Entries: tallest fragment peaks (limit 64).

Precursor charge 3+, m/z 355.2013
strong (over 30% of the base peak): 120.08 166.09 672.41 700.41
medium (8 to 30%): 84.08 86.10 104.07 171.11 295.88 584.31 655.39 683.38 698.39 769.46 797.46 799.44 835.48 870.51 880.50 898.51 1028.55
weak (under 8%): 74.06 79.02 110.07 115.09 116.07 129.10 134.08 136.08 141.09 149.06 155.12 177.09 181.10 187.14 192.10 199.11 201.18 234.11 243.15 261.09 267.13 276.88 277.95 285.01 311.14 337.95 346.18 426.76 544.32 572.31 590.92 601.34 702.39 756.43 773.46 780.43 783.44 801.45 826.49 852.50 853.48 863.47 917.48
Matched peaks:
120.08  Imm-F
166.09  y1
700.41  b6
672.41  a6
769.46  a7
870.51  a8
683.38  b6-NH3
84.08  Imm-K-NH3
898.51  b8
797.46  b7
880.50  b8-H2O
171.11  internal PT-CO
584.31  b5-NH3
601.34  b5
199.11  internal PT
181.10  internal PT-H2O
74.06  Imm-T
780.43  b7-NH3
267.13  y2
917.48  y8-H2O
346.18  y3-H2O
Possible identities:
  KTRTNVPTF, probability 98%
Modified residues: none; Formula: C47H78N14O14; Precursor mass error: -0.1 ppm; Matched intensity: 67%; Cleavages seen: 4 of 8; Precursor neutral mass: 1062.582 Da; Order not shown by the fragments: K1-N5

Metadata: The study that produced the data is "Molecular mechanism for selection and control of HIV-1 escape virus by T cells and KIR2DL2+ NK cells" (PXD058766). Organisms in this study: Homo sapiens and Human immunodeficiency virus 1. Sample conditions: strain: CD4.221-C*12:02; material: B lymphoblastoid cells; treatment: HIV-1 NL4-3 infection; genotype: virus wild type; time: 3 days post infection; extract: HLA class I peptides (W6/32 immunoprecipitation); fraction: even fraction pool. No digest: the peptides were measured without adding a protease. Analysis was carried out on Q Exactive HF.